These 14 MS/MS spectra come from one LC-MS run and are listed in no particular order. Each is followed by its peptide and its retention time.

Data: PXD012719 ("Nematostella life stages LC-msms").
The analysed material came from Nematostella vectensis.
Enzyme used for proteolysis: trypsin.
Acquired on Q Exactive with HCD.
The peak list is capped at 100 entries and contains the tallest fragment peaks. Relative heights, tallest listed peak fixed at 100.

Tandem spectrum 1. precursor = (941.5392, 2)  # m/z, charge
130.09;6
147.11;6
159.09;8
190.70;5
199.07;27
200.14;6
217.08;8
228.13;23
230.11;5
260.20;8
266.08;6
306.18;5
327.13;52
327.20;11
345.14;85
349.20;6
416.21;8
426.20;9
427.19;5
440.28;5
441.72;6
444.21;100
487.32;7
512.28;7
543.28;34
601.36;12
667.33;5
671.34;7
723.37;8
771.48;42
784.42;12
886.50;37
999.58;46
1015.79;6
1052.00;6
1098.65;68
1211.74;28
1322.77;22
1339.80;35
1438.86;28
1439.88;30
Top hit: DTQVVQIVLDGLNNILK, 0.99
Fragment assignments:
444.21	b4
345.14	b3
1098.65	y10
327.13	b3-H2O
999.58	y9
771.48	y7
886.50	y8
1339.80	y12
543.28	b5
1439.88	y13 M+1
1438.86	y13
1211.74	y11
199.07	b2-H2O
228.13	internal QV
1322.77	y12-NH3
784.42	b7
601.36	y5
327.20	internal QVV
426.20	b4-H2O
416.21	a4
260.20	y2
217.08	b2
487.32	y4
671.34	b6
147.11	y1
130.09	y1-NH3
200.14	internal QV-CO
230.11	internal TQ
440.28	internal VVQI
Recorded at 170.3 min

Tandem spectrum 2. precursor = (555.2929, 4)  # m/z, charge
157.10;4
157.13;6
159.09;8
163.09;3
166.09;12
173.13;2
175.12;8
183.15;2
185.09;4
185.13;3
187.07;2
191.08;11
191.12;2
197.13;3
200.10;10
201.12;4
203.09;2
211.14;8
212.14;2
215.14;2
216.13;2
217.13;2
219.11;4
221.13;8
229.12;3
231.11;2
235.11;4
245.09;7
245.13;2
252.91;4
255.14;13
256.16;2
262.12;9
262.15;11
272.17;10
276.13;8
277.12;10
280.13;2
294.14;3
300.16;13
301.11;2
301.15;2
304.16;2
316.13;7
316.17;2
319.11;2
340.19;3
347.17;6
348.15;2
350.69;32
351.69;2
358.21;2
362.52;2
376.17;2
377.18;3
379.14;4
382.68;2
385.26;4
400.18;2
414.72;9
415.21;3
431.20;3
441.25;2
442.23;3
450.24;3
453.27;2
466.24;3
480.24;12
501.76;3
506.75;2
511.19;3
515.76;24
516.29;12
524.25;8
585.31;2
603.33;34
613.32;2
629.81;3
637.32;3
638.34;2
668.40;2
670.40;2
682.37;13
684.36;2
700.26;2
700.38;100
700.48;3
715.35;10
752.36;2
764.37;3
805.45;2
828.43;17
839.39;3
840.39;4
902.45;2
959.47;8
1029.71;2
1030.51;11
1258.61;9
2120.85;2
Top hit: C[Carbamidomethyl]SKPLELMAIDFLPSMLPR, 0.99
Fragment assignments:
700.38	y6
603.33	y5
350.69	y6 2+
515.76	b9 2+
828.43	b7
300.16	internal AID
682.37	y6-H2O
255.14	y2-NH3
480.24	b8 2+
516.29	y4
1030.51	b9
272.17	y2
715.35	b6
414.72	b7 2+
1258.61	b11
211.14	internal PL
959.47	b8
175.12	y1
316.13	internal PSM
157.13	internal AI-CO
385.26	y3
157.10	internal PS-CO
201.12	internal ID-CO
185.09	internal PS
629.81	b11 2+
340.19	internal PLE
185.13	internal AI
229.12	internal ID
431.20	internal MAID
316.17	internal LMA
217.13	internal LM-CO
203.09	internal MA
453.27	internal PLEL
183.15	internal PL-CO
358.21	internal FLP
585.31	y5-H2O
506.75	b9-H2O 2+
216.13	internal SK
245.13	internal LM
Recorded at 135.6 min

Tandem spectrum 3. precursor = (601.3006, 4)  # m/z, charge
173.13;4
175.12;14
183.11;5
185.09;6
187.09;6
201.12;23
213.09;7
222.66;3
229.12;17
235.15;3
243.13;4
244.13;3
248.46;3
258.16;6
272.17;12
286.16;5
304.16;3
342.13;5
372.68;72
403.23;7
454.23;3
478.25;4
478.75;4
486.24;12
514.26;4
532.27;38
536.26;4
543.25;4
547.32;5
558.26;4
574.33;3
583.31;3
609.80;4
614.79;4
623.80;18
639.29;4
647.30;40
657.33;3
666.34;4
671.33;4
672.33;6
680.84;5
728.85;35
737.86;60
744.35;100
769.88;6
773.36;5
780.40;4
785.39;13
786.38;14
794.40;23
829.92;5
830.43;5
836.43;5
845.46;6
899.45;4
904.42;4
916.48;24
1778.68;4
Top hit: EVVDKHQHC[Carbamidomethyl]LLDIAPDEVER, 0.99
Fragment assignments:
744.35	y6
372.68	y6 2+
737.86	b12 2+
647.30	y5
532.27	y4
728.85	b12-H2O 2+
201.12	a2
794.40	b13 2+
623.80	b10 2+
229.12	b2
175.12	y1
785.39	b13-H2O 2+
213.09	internal PD
403.23	y3
185.09	internal PD-CO
286.16	b5 2+
836.43	b7
342.13	internal PDE
829.92	b14 2+
614.79	b10-H2O 2+
671.33	b11-H2O 2+
514.26	y4-H2O
304.16	y2
244.13	internal DK
Recorded at 67.6 min

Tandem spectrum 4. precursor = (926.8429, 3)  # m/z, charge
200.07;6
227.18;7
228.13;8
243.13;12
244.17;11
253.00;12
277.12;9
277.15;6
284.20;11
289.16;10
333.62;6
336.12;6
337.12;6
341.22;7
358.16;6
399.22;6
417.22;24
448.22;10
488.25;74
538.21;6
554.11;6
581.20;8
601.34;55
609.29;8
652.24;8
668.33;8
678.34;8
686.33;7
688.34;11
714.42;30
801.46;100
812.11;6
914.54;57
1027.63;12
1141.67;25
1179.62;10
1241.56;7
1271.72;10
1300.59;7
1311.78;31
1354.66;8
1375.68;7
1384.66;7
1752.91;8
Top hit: GILEDSAYTYQLLGLNLLSLLAQNR, 0.99
Fragment assignments:
801.46	y7
488.25	y4
914.54	y8
601.34	y5
1311.78	y12
714.42	y6
1141.67	y10
417.22	y3
1027.63	y9
243.13	internal LE
284.20	b3
289.16	y2
228.13	internal LN
1354.66	b12
668.33	b7-H2O
341.22	internal LNL
1241.56	b11
227.18	internal IL
686.33	b7
358.16	internal LED
Recorded at 175.2 min

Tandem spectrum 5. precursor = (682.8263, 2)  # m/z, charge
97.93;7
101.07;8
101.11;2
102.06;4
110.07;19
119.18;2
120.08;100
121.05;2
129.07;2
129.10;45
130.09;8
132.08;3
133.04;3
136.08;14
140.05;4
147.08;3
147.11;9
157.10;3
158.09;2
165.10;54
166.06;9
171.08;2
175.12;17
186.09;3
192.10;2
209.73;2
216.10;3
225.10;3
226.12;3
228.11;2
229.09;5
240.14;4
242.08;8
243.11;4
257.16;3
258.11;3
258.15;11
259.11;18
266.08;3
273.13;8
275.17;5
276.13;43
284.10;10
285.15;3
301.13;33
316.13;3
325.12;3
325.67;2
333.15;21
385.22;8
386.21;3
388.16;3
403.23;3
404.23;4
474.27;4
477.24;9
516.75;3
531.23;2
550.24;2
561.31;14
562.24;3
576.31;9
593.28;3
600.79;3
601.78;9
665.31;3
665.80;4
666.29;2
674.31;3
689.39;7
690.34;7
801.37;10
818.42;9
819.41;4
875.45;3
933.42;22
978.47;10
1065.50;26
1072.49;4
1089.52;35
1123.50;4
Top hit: FQGVDQESAQQK, 0.99
Fragment assignments:
120.08	immonium F
129.10	y1-H2O
276.13	b2
1089.52	y10
933.42	y8
333.15	b3
259.11	b2-NH3
561.31	y5
258.15	y2-NH3
801.37	y7-NH3
147.11	y1
130.09	y1-NH3
101.07	immonium Q
385.22	y3-H2O
690.34	y6
275.17	y2
102.06	immonium E
474.27	y4
403.23	y3
257.16	y2-H2O
316.13	b3-NH3
674.31	prec-NH3 2+
386.21	y3-NH3
258.11	internal QE
285.15	internal QGV
516.75	y9 2+
157.10	internal GV
101.11	immonium K
Recorded at 49.3 min

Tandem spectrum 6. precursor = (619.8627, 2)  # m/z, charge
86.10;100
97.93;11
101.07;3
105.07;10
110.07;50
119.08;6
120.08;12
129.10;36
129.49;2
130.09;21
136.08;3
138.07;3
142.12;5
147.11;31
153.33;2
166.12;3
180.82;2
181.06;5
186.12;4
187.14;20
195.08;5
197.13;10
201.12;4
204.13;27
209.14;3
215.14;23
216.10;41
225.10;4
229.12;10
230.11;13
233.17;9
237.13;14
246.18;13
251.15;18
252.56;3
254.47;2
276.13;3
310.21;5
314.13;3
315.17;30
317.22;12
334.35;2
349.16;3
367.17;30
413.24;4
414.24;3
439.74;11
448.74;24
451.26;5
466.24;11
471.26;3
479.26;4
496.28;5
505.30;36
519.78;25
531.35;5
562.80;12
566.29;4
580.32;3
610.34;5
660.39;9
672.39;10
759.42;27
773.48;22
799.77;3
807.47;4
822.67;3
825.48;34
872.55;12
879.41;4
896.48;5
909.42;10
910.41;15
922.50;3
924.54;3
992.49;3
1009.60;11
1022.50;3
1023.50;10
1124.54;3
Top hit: TQHVIETLIGK, 0.90
Fragment assignments:
86.10	immonium L/I
110.07	immonium H
505.30	y9 2+
129.10	y1-H2O
147.11	y1
367.17	b3
204.13	y2
215.14	internal TL
773.48	y7
130.09	y1-NH3
187.14	internal TL-CO
237.13	internal HV
230.11	b2
872.55	y8
317.22	y3
466.24	b4
1009.60	y9
197.13	internal TL-H2O
660.39	y6
531.35	y5
186.12	y2-H2O
479.26	internal HVIE
922.50	b8
349.16	b3-H2O
209.14	internal HV-CO
101.07	immonium Q
Recorded at 64.0 min

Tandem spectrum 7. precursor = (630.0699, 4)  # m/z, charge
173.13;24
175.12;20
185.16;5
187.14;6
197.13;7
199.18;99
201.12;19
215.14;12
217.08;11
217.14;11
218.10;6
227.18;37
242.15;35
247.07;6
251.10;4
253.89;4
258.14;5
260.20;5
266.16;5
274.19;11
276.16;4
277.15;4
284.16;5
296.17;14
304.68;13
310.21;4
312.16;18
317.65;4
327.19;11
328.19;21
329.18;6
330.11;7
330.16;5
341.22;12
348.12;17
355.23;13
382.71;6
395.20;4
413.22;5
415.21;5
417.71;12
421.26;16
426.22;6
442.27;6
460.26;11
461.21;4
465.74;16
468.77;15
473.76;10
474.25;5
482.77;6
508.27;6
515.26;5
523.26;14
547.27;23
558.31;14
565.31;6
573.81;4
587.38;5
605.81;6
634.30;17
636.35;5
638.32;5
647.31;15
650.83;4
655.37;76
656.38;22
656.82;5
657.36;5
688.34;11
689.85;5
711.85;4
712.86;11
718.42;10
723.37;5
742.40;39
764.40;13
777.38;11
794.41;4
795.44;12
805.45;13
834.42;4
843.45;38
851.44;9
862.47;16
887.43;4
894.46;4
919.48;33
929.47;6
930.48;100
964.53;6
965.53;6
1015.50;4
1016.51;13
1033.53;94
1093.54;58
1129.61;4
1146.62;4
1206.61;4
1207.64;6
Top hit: HKEQLQSLMDTLYSTSPHFVR, 0.99
Fragment assignments:
930.48	y8
655.37	y5
1093.54	y9
742.40	y6
843.45	y7
242.15	internal QL
173.13	internal SL-CO
547.27	y9 2+
328.19	y5 2+
175.12	y1
201.12	internal SL
312.16	internal DTL-H2O
348.12	internal MDT
465.74	y8 2+
421.26	y3
647.31	b11-H2O 2+
523.26	b4
558.31	y4
764.40	b6
215.14	internal TL
417.71	b7-NH3 2+
777.38	y13 2+
712.86	b12 2+
274.19	y2
217.08	internal DT
473.76	b8-H2O 2+
851.44	b7
197.13	internal TL-H2O
330.11	internal MDT-H2O
187.14	internal TL-CO
382.71	b6 2+
482.77	b8 2+
329.18	internal LQS
605.81	b10 2+
442.27	internal LQSL
965.53	b8 M+1
964.53	b8
426.22	b7 2+
247.07	internal MD
330.16	internal DTL
636.35	b5
266.16	b2
258.14	internal KE
474.25	b8-NH3 2+
413.22	y7-H2O 2+
277.15	internal LY
251.10	internal YS
395.20	b3
1206.61	y10
461.21	internal LMDT
834.42	b7-NH3
794.41	b13 2+
711.85	y12 2+
Recorded at 97.7 min

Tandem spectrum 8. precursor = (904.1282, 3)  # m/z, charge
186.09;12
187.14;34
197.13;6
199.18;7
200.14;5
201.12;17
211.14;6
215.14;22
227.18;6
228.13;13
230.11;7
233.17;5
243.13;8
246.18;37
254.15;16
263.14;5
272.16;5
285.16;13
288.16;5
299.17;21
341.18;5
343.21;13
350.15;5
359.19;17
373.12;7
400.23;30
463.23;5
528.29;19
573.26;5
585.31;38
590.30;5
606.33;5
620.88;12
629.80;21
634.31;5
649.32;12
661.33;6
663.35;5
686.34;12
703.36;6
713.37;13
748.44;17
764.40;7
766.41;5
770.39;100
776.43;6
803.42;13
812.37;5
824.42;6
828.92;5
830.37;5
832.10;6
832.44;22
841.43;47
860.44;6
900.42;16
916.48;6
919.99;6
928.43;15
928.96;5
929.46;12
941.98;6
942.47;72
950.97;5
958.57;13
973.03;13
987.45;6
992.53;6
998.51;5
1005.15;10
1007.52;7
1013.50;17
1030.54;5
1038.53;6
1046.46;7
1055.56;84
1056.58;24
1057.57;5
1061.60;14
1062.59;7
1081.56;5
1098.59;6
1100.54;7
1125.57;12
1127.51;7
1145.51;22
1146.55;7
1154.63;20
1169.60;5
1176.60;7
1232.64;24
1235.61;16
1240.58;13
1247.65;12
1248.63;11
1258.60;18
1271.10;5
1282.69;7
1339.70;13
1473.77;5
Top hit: ASISPC[Carbamidomethyl]DVSEVILGQVLTAGQGQGPAR, 0.90
Fragment assignments:
770.39	y8
1055.56	y11
942.47	y10
841.43	y9
585.31	y6
187.14	internal LT-CO
400.23	y4
215.14	internal LT
1145.51	b11
299.17	internal LGQ
1154.63	y12
528.29	y5
1258.60	b12
359.19	b4
201.12	internal SI
254.15	b3-H2O
285.16	internal GQV
228.13	internal QV
713.37	y7
1339.70	y14
1240.58	b12-H2O
343.21	y3
186.09	internal GQ
230.11	internal TAG
199.18	internal IL-CO
1282.69	y13
1176.60	y23 2+
1046.46	b10
1127.51	b11-H2O
373.12	internal PC[Carbamidomethyl]D
227.18	internal IL
1038.53	y11-NH3
197.13	internal LT-H2O
200.14	internal QV-CO
288.16	internal SIS
830.37	b8
463.23	y10-NH3 2+
272.16	b3
341.18	b4-H2O
Recorded at 140.8 min

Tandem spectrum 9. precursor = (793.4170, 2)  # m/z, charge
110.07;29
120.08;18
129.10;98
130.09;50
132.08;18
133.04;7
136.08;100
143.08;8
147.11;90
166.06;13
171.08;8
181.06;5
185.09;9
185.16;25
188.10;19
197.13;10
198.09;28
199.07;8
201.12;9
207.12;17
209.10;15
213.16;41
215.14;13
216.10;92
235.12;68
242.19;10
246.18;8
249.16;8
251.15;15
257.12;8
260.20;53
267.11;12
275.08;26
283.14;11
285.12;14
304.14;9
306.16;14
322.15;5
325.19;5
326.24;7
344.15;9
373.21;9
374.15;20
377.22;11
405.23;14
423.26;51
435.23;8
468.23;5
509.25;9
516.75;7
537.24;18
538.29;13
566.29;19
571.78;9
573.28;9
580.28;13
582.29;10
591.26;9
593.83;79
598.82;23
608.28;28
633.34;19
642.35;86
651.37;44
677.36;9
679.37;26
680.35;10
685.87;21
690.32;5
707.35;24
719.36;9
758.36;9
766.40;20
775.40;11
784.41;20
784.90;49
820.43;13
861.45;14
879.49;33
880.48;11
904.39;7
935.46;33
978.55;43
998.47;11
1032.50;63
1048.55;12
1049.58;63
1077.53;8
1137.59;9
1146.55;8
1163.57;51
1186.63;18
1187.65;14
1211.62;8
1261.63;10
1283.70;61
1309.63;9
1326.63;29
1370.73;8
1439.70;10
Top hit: NTSPHAVIDIDYLK, 0.99
Fragment assignments:
136.08	immonium Y
129.10	y1-H2O
216.10	b2
147.11	y1
642.35	y11 2+
593.83	y10 2+
235.12	internal PH
1049.58	y9
1283.70	y11
260.20	y2
423.26	y3
1163.57	b11
130.09	y1-NH3
784.90	prec-NH3 2+
651.37	y5
978.55	y8
213.16	internal VI
935.46	b9
1326.63	b12
110.07	immonium H
608.28	b6
198.09	b2-H2O
185.16	internal VI-CO
707.35	b7
685.87	y12 2+
784.41	prec-H2O 2+
766.40	y6
188.10	a2
633.34	y11-H2O 2+
537.24	b5
207.12	internal PH-CO
209.10	internal HA
405.23	internal PHAV
285.12	b3-H2O
306.16	internal PHA
820.43	b8
538.29	y4
580.28	a6
1048.55	b10
242.19	y2-H2O
1439.70	b13
582.29	b11 2+
573.28	b11-H2O 2+
677.36	y12-NH3 2+
185.09	internal SP
344.15	internal DID
304.14	internal SPH-H2O
591.26	b6-NH3
199.07	b2-NH3
1370.73	y12
1146.55	b11-NH3
322.15	internal SPH
468.23	b9 2+
690.32	b7-NH3
Recorded at 79.6 min

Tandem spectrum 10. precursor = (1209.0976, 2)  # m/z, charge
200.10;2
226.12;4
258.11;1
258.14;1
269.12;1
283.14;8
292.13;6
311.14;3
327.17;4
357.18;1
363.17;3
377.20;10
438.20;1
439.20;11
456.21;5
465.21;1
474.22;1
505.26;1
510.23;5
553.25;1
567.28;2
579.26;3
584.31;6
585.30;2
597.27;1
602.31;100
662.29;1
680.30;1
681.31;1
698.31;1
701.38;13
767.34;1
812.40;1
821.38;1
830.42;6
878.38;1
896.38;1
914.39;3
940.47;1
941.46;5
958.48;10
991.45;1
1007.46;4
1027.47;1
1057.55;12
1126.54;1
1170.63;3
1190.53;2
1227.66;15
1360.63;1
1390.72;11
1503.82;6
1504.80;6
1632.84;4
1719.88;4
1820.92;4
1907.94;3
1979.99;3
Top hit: FYQASTSELYGLVQEVPQTEK, 0.99
Fragment assignments:
602.31	y5
1227.66	y11
701.38	y6
1057.55	y9
1390.72	y12
439.20	b3
958.48	y8
377.20	y3
283.14	a2
1503.82	y13
830.42	y7
584.31	y5-H2O
292.13	internal YQ
456.21	internal PQTE
941.46	y8-NH3
510.23	b4
327.17	internal PQT
226.12	internal PQ
1719.88	y15
1820.92	y16
1632.84	y14
311.14	b2
1907.94	y17
579.26	b5-H2O
1170.63	y10
914.39	b8
363.17	internal YQA
200.10	internal QA
1190.53	b10
1027.47	b9
597.27	b5
505.26	y4
940.47	y8-H2O
896.38	b8-H2O
1360.63	b12
357.18	internal VQE
258.14	y2-H2O
698.31	b6
258.11	internal QE
680.30	b6-H2O
767.34	b7-H2O
Recorded at 111.1 min

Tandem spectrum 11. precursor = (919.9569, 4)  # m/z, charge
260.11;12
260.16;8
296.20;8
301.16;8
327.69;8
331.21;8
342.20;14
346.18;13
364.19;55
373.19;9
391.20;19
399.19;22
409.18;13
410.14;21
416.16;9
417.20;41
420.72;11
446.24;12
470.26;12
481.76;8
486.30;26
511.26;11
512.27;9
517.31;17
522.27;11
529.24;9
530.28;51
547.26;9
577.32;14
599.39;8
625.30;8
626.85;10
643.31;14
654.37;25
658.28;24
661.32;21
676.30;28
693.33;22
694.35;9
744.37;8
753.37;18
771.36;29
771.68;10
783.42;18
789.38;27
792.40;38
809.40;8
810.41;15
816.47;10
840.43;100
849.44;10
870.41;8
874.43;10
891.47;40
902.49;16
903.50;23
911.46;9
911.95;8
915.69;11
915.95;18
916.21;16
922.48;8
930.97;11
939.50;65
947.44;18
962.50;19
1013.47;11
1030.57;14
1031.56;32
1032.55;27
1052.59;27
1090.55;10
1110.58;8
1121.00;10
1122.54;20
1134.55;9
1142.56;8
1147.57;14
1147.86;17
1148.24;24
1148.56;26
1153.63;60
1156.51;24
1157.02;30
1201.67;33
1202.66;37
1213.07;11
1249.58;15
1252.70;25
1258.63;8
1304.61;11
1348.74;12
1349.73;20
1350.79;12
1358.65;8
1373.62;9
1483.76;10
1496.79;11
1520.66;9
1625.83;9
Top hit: HVGDLGNVVAGDDGKAC[Carbamidomethyl]IDMTDALVTLVGEHSVVGR, 0.99
Fragment assignments:
840.43	y8
939.50	y9
1153.63	y11
891.47	b9
792.40	b8
676.30	b7-NH3
1052.59	y10
1252.70	y12
654.37	y6
1156.51	b23 2+
693.33	b7
962.50	b10
783.42	y7
947.44	b19 2+
753.37	b16 2+
517.31	y5
1249.58	b13
1147.57	y34 3+
577.32	y11 2+
409.18	b4
446.24	b9 2+
470.26	y9 2+
915.69	prec-NH3 4+
1213.07	b24 2+
522.27	b5
1304.61	b26-NH3 2+
420.72	y8 2+
626.85	y12 2+
874.43	b9-NH3
1121.00	b22 2+
1483.76	y29-H2O 2+
1625.83	y32-H2O 2+
1134.55	b12
327.69	y6 2+
481.76	b10 2+
331.21	y3
744.37	b16-H2O 2+
922.48	y9-NH3
625.30	b13 2+
Recorded at 123.2 min

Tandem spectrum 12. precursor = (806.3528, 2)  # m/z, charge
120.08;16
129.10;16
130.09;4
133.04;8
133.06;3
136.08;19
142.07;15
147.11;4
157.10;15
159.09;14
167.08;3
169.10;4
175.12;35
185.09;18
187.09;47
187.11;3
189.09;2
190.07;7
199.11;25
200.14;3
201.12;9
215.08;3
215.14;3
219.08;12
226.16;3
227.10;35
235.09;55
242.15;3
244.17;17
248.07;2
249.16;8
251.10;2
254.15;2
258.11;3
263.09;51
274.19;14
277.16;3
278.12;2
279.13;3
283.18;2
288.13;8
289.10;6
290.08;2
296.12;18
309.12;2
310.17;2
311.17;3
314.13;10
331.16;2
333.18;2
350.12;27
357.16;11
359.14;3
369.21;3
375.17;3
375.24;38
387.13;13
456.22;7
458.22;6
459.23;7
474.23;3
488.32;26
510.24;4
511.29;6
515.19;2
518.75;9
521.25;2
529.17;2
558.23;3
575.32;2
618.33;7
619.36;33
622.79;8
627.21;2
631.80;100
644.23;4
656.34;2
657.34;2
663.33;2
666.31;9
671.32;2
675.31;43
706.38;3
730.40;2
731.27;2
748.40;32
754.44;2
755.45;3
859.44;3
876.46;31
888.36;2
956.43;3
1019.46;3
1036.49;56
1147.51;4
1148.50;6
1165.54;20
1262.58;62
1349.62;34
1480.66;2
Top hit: MMSPEC[Carbamidomethyl]QEMLTVR, 0.99
Fragment assignments:
631.80	y10 2+
1262.58	y10
1036.49	y8
235.09	a2
263.09	b2
675.31	y11 2+
375.24	y3
175.12	y1
227.10	internal PE
1349.62	y11
619.36	y5
748.40	y6
876.46	y7
350.12	b3
488.32	y4
199.11	internal PE-CO
1165.54	y9
296.12	internal SPE-H2O
185.09	internal SP
157.10	internal SP-CO
274.19	y2
387.13	internal PEC[Carbamidomethyl]
219.08	internal MS
314.13	internal SPE
518.75	y8 2+
666.31	y11-H2O 2+
201.12	internal TV
133.04	immonium C(cam)
622.79	y10-H2O 2+
289.10	internal C[Carbamidomethyl]Q
1148.50	y9-NH3
1147.51	y9-H2O
510.24	y8-NH3 2+
644.23	internal PEC[Carbamidomethyl]QE
167.08	internal SP-H2O
258.11	internal QE
1019.46	y8-NH3
859.44	y7-NH3
215.14	internal LT
515.19	internal PEC[Carbamidomethyl]Q
1480.66	y12
290.08	internal EC[Carbamidomethyl]
730.40	y6-H2O
Recorded at 78.6 min

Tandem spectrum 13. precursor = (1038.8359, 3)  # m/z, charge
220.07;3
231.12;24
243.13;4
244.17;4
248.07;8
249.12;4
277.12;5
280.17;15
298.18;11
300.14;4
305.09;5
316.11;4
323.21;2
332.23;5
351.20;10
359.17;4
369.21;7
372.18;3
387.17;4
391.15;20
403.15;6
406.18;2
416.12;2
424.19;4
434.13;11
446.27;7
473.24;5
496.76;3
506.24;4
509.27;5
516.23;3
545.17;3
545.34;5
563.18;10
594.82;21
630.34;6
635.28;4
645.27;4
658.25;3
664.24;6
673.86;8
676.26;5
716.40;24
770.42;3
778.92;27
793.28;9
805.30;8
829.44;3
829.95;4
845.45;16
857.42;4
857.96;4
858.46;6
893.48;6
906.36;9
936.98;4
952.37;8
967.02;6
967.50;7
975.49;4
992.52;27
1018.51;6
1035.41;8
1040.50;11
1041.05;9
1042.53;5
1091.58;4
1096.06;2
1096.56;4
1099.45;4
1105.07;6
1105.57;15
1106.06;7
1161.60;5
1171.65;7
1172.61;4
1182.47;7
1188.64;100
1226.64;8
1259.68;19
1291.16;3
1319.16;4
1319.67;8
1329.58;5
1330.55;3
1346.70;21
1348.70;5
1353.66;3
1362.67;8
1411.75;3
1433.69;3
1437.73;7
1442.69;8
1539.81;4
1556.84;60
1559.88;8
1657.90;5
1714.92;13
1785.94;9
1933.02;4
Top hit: MVC[Carbamidomethyl]SGEEIEFFAGTPLSAPVFEGNVNGKK, 0.99
Fragment assignments:
1188.64	y11
1556.84	y15
778.92	y15 2+
992.52	y9
716.40	y7
231.12	b2
594.82	y11 2+
1346.70	y13
391.15	b3
1259.68	y12
845.45	y8
280.17	internal PLS-H2O
1105.57	y21 2+ M+1
1714.92	y17
434.13	internal C[Carbamidomethyl]SGE
298.18	internal PLS
793.28	b7
1785.94	y18
906.36	b8
1362.67	y26 2+
1035.41	b9
1319.67	y25 2+ M+1
673.86	y13 2+
248.07	internal C[Carbamidomethyl]S
1442.69	y27 2+
369.21	internal GTPL
1182.47	b10
446.27	y4
967.02	y19 2+
630.34	y12 2+
1105.07	y21 2+
664.24	b6
858.46	y17 2+ M+1
403.15	internal SGEE
893.48	y18 2+
277.12	internal EF
1161.60	y22 2+
332.23	y3
1657.90	y16
545.34	y5
305.09	internal C[Carbamidomethyl]SG
473.24	internal PVFE
829.95	y16 2+ M+1
1539.81	y15-NH3
1933.02	y19
857.96	y17 2+
1091.58	y10
316.11	internal GEE
975.49	y9-NH3
424.19	internal EFF
249.12	internal EF-CO
243.13	internal EI
1096.56	y21-NH3 2+
1319.16	y25 2+
220.07	internal C[Carbamidomethyl]S-CO
829.44	y16 2+
496.76	y9 2+
1433.69	y27-H2O 2+
372.18	internal EEI
1353.66	y26-H2O 2+
770.42	y15-NH3 2+
1096.06	y21-H2O 2+
Recorded at 118.7 min

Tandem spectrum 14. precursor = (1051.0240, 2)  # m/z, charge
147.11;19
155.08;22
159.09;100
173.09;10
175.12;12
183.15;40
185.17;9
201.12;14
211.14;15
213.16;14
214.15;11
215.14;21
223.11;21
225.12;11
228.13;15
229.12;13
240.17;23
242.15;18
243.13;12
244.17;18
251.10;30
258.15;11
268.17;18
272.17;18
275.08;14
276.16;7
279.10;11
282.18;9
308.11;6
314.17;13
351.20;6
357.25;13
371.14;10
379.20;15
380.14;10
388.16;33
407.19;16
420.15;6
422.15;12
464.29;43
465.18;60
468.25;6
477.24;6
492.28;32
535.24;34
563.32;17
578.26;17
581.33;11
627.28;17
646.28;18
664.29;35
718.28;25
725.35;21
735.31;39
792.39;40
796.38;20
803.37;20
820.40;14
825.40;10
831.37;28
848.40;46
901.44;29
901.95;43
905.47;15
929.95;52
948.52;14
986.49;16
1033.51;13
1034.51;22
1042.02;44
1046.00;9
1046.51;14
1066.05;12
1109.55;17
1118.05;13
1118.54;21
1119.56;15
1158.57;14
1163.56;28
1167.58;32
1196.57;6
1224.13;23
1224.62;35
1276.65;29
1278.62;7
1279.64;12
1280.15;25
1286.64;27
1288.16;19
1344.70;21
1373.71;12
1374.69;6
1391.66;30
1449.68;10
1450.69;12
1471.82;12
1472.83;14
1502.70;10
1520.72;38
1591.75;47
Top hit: ELGPIAEDLEEIKEQMEK, 0.99
Fragment assignments:
929.95	y16 2+
1591.75	y13
1042.02	prec-H2O 2+
901.95	y15 2+ M+1
792.39	y6
1520.72	y12
664.29	y5
492.28	b5-H2O
1391.66	y11
901.44	y15 2+
1276.65	y10
1163.56	y9
1034.51	y8
215.14	a2
796.38	y13 2+
147.11	y1
268.17	internal LGP
646.28	y5-H2O
563.32	b6-H2O
407.19	y3
986.49	y17 2+
905.47	y7
379.20	b4-H2O
314.17	internal IAE
243.13	b2
225.12	b2-H2O
258.15	y2-H2O
581.33	b6
825.40	b8
1502.70	y12-H2O
282.18	internal PIA
276.16	y2
1196.57	b11
Recorded at 123.4 min